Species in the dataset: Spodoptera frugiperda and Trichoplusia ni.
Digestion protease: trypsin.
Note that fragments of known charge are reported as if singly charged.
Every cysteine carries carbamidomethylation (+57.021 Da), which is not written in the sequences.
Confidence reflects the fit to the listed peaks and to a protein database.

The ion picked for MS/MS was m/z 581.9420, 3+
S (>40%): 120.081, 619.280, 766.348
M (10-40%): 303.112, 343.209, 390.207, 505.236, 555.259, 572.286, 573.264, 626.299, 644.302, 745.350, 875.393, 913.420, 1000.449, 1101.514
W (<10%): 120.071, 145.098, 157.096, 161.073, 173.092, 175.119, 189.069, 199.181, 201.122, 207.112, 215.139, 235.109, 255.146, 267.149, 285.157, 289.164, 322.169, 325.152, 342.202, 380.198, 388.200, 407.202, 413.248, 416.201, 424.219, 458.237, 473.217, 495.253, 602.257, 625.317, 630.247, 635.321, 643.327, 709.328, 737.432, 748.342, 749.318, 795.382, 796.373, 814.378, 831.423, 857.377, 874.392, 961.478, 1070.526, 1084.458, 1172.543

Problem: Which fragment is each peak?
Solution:
175.119 y1 +R
289.164 y2 +N
390.207 y3 +T
505.236 y4 +D
619.280 y5 +N
766.348 y6 +F
913.420 y7 +F
1000.449 y8 +S
1101.514 y9 +T
1172.543 y10 +A
189.069 b2 +MG
303.112 b3 +N
416.201 b4 +L
473.217 b5 +G
572.286 b6 +V
643.327 b7 +A
602.257 y5-NH3
748.342 y6-H2O
749.318 y6-NH3
1084.458 y9-NH3
555.259 b6-NH3
625.317 b7-H2O
626.299 b7-NH3
814.378 b9-NH3
161.073 a2
388.200 a4
145.098 int AT-CO
157.096 int GV
173.092 int AT
207.112 int SF-CO
235.109 int SF
285.157 int GNL
120.081 Imm-F

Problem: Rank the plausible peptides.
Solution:
- MGNLGVATSFFNDTNR: confident, 99%

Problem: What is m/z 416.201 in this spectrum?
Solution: The peak at m/z 416.201 is the ion b4, which here means the first 4 residues (MGNL), charge 1+.

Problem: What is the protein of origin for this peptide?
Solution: RNA helicase (LOC118262446, A0A9R0EEX5, Spodoptera frugiperda), residues 615 to 630; the same sequence is also encoded elsewhere (other genes: 1).